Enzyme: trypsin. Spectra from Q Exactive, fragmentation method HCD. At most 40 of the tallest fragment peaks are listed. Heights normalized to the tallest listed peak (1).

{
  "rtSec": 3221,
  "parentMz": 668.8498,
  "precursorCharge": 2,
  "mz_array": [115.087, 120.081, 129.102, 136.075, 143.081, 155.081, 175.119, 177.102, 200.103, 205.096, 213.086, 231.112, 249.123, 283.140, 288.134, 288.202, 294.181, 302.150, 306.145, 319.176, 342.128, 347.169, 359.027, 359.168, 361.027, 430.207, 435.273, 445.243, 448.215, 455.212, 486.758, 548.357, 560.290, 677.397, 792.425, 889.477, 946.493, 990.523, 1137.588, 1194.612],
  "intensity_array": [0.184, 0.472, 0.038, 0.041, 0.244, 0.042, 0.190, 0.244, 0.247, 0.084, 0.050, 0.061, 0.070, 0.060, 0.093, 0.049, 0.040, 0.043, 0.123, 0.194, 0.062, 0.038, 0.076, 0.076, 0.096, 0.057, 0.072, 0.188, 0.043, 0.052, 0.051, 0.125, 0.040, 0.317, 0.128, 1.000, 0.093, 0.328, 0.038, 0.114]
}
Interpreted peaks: 175.119 is y1, 288.202 is y2, 435.273 is y3, 548.357 is y4, 677.397 is y5, 792.425 is y6, 889.477 is y7, 445.243 is y7 2+, 990.523 is y8, 1137.588 is y9, 1194.612 is y10, 143.081 is b2, 200.103 is b3, 347.169 is b4, 448.215 is b5, 486.758 is y8-H2O 2+, 560.290 is y9-H2O 2+, 430.207 is b5-H2O, 115.087 is a2, 319.176 is a4, 177.102 is int. GF-CO, 205.096 is int. GF, 213.086 is int. PD, 231.112 is int. FT-H2O, 249.123 is int. FT, 288.134 is int. GFT-H2O, 306.145 is int. GFT, 342.128 is int. PDE, 455.212 is int. PDEL, 120.081 is immonium F
Putative peptide: AAGFTPDELFIR [high, 99%]
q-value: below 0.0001